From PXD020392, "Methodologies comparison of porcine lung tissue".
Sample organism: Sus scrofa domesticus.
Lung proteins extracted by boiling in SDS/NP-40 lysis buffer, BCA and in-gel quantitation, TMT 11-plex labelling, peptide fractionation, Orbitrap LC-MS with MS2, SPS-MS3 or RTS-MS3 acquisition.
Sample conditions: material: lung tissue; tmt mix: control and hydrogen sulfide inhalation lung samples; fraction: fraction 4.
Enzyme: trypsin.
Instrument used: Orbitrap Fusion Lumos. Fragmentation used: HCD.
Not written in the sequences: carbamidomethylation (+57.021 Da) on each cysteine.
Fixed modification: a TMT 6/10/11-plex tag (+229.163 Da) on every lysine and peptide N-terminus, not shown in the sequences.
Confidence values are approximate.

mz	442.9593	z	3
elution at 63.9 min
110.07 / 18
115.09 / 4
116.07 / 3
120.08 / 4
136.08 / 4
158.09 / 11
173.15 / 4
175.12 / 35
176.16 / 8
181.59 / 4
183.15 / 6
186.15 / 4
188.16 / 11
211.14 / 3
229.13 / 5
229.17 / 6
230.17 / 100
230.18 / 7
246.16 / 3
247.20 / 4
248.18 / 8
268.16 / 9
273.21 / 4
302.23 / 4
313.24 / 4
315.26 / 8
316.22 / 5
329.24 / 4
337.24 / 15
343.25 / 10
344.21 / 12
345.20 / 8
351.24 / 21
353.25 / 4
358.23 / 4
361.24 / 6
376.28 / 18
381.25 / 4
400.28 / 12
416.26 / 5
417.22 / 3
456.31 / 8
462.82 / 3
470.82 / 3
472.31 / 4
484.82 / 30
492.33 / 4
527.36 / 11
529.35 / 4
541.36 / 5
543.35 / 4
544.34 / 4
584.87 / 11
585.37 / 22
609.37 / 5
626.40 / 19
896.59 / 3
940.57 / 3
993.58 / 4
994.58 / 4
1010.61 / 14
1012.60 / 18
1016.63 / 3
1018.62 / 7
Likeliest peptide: NKPLGLAR, probability 0.99
Formula: C54[13C]8H109N15[15N]2O14
Backbone bonds with an ion: 7 of 7
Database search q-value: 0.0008
Order taken from the database: none
Fragment ions: 158.09 is y1-NH3, 175.12 is y1, 229.13 is y2-NH3, 230.17 is intact tag, 246.16 is y2, 268.16 is internal PLG, 316.22 is a1, 344.21 is b1, 351.24 is b2++, 381.25 is internal PLGL, 416.26 is y4, 456.31 is b4++, 484.82 is b5++, 492.33 is y7++, 529.35 is y5, 541.36 is b6++, 609.37 is y6-NH3, 626.40 is y6